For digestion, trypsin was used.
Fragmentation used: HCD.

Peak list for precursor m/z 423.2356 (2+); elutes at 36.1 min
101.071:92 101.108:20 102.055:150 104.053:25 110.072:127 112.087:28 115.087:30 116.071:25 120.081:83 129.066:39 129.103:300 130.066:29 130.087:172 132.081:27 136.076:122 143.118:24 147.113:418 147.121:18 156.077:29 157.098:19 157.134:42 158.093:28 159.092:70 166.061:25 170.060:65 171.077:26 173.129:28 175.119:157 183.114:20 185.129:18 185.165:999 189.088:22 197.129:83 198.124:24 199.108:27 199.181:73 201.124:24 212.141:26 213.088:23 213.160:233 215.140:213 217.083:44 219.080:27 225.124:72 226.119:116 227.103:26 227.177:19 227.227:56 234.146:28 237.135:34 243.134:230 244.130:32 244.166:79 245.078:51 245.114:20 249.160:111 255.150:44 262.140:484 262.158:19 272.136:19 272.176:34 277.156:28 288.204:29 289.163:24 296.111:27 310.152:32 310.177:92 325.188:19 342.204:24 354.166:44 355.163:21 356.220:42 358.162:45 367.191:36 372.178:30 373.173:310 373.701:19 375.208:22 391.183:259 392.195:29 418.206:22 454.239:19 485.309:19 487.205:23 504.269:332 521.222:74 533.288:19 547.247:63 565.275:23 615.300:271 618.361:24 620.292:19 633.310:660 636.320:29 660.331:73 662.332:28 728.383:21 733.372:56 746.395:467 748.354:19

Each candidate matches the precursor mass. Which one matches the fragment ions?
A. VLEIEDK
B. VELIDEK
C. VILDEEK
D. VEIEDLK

A, which is VLEIEDK. Match counts for b and y ions: 9 for A, 6 for B, 5 for C and 5 for D.

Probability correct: 99%
Fragment annotation:
* 147.113 = y1
* 262.140 = y2
* 391.183 = y3
* 504.269 = y4
* 633.310 = y5
* 746.395 = y6
* 373.701 = y6(2+)
* 213.160 = b2
* 342.204 = b3
* 129.103 = y1-18
* 130.087 = y1-17
* 244.130 = y2-18
* 245.114 = y2-17
* 373.173 = y3-18
* 615.300 = y5-18
* 728.383 = y6-18
* 185.165 = a2
* 215.140 = int(LE-28)
* 217.083 = int(ED-28)
* 225.124 = int(LE-18)
* 243.134 = int(LE)
* 245.078 = int(ED)
* 354.166 = int(EIE-18)
* 356.220 = int(LEI)
* 358.162 = int(IED)
* 372.178 = int(EIE)
* 487.205 = int(EIED)
* 101.108 = K immonium
* 102.055 = E immonium